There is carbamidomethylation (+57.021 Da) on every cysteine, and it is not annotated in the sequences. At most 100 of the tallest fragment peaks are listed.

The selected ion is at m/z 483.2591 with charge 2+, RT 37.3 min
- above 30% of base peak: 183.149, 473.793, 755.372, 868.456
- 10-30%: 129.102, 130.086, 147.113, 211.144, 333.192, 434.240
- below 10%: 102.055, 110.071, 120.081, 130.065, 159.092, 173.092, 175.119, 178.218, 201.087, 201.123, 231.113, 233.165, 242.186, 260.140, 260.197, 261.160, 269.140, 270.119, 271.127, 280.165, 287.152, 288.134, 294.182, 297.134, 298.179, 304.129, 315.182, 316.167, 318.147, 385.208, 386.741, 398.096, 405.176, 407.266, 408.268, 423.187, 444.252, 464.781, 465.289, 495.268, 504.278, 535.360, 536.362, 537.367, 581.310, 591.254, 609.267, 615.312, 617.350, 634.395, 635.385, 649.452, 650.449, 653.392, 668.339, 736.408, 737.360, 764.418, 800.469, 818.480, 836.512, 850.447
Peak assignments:
- 147.113: y1+
- 333.192: y2+
- 434.240: y3+
- 581.310: y4+
- 668.339: y5+
- 755.372: y6+
- 868.456: y7+
- 211.144: b2+
- 298.179: b3+
- 385.208: b4+
- 129.102: y1-H2O+
- 130.086: y1-NH3+
- 315.182: y2-H2O+
- 316.167: y2-NH3+
- 737.360: y6-H2O+
- 850.447: y7-H2O+
- 280.165: b3-H2O+
- 615.312: b6-H2O+
- 183.149: a2+
- 201.123: IS internal
- 260.140: TW-CO internal
- 288.134: TW internal
- 423.187: SSFT internal
- 120.081: F immonium
- 159.092: W immonium
Peptide call: PISSFTWK (99%)
PTMs: none
Calculated mass: 964.5018 Da
Precursor error: +1.9 ppm
Share of listed intensity explained: 72%
Cleavages seen: 7 of 7
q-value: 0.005
Residues whose order the peaks leave open: none

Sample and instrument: Conditions of this sample: run type: standard; material: synthetic tryptic peptide pool. MS/MS on Orbitrap Fusion ETD, fragmentation by HCD. No biological sample was used; the peptides were synthesised.